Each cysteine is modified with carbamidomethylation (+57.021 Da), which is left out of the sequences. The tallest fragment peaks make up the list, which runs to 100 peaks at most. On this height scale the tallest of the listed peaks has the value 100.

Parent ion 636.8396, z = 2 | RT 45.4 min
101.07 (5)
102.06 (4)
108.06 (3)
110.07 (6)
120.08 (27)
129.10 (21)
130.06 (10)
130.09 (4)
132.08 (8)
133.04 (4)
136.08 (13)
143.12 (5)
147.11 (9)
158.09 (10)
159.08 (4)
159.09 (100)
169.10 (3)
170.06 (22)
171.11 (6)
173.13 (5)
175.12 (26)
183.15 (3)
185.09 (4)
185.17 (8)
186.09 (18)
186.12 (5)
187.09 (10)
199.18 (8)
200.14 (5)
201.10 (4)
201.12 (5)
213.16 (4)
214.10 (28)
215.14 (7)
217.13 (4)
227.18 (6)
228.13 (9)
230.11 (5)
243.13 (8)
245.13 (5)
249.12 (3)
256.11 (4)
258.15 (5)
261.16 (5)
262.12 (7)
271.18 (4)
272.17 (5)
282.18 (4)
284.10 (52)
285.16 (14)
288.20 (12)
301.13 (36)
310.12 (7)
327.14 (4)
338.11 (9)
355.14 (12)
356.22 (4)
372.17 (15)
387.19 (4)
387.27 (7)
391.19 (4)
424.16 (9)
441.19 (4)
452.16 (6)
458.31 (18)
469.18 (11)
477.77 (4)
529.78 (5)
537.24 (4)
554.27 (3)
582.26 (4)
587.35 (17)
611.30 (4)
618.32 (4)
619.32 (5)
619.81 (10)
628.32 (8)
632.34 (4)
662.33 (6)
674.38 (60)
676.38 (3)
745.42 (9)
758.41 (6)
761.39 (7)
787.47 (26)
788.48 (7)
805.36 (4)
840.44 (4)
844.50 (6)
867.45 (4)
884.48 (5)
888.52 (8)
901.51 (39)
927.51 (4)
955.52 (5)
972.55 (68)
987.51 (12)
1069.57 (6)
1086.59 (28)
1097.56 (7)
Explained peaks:
- 175.12: y1 +R
- 288.20: y2 +L
- 387.27: y3 +V
- 458.31: y4 +A
- 587.35: y5 +E
- 674.38: y6 +S
- 787.47: y7 +L
- 901.51: y8 +N
- 972.55: y9 +A
- 1086.59: y10 +N
- 301.13: b2 +WN
- 372.17: b3 +A
- 158.09: y1-17
- 271.18: y2-17
- 884.48: y8-17
- 955.52: y9-17
- 477.77: y9-18^2
- 1069.57: y10-17
- 284.10: b2-17
- 355.14: b3-17
- 469.18: b4-17
- 582.26: b5-17
- 628.32: p-17^2
- 143.12: internal AV-28
- 171.11: internal AV
- 173.13: internal LS-28
- 185.17: internal VL-28
- 186.09: internal NA
- 200.14: internal NL-28
- 201.12: internal LS
- 213.16: internal VL
- 228.13: internal NL
- 387.19: internal SEAV
- 102.06: immonium E
- 159.09: immonium W
Best hit: WNANLSEAVLR
Estimated probability: 0.99
Mods: none; Precursor error: +1.9 ppm; Backbone bonds with an ion: 10 of 10; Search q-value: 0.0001; Observed mass: 1271.665 Da

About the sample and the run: The biological source of the sample is Psylliodes chrysocephalus. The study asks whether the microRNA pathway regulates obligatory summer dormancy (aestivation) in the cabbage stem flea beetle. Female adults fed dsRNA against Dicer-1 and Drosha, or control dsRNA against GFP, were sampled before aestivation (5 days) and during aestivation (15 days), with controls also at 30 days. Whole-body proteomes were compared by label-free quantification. Peptides were produced with trypsin as the protease. Measured on Q Exactive (HCD).